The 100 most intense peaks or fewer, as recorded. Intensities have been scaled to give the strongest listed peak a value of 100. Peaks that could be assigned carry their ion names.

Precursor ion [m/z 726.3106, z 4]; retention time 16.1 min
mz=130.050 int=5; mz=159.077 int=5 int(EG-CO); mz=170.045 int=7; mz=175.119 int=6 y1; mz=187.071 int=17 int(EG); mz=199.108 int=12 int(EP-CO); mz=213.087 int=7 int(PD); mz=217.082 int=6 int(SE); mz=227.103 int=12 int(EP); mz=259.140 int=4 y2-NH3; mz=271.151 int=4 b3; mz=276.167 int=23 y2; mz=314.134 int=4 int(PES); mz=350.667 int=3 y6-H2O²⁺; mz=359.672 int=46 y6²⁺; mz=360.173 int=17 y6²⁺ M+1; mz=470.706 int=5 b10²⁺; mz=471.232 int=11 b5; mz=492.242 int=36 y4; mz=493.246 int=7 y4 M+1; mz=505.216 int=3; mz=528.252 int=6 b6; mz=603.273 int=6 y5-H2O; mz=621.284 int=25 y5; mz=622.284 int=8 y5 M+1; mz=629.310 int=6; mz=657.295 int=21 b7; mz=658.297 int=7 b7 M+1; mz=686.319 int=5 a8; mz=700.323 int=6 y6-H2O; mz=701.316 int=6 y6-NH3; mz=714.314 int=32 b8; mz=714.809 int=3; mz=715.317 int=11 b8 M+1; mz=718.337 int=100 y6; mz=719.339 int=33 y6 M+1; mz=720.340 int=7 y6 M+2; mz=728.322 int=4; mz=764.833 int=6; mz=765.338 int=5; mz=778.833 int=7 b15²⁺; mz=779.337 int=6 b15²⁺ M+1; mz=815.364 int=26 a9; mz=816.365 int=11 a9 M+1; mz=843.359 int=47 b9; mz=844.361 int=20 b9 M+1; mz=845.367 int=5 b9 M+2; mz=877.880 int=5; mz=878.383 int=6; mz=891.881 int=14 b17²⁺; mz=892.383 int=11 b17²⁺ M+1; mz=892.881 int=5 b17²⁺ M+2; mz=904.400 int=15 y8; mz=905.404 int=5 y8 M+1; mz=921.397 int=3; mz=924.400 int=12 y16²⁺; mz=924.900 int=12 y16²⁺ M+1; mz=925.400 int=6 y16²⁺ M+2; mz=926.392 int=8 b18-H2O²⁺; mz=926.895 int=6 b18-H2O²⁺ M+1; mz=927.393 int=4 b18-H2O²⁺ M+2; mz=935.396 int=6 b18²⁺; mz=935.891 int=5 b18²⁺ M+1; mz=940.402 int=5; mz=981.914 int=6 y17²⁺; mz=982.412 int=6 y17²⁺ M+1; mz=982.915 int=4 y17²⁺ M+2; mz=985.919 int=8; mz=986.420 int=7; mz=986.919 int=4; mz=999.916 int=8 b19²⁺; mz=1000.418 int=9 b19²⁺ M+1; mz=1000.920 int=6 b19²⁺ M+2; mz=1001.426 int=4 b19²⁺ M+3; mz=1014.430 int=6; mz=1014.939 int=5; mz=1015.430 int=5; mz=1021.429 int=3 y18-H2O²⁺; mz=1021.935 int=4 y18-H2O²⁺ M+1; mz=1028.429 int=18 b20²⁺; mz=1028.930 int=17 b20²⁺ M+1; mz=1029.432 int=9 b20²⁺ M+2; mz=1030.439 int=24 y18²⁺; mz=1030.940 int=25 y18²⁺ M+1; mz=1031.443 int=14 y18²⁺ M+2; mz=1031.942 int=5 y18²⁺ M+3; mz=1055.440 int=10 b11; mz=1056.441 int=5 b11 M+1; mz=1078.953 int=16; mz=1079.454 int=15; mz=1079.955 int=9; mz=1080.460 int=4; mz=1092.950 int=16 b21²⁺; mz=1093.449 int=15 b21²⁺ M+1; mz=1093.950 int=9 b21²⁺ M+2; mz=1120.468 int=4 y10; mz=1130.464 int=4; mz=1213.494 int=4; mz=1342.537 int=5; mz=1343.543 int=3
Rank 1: GGRAEGEGEPDSEREPESEGEPESETR
Confidence: 0.99
Alternative assignments: none close
PTMs: none; Formula: C113H176N36O54; Precursor error: +0.0 ppm; Share of listed intensity explained: 86%; Cleavages seen: 18 of 26; Stretches of unproven order: G1-R3, A4-E5, S12-E15, P16-E17, S24-E25

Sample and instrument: Frag. method: HCD. The peptides are synthetic standards.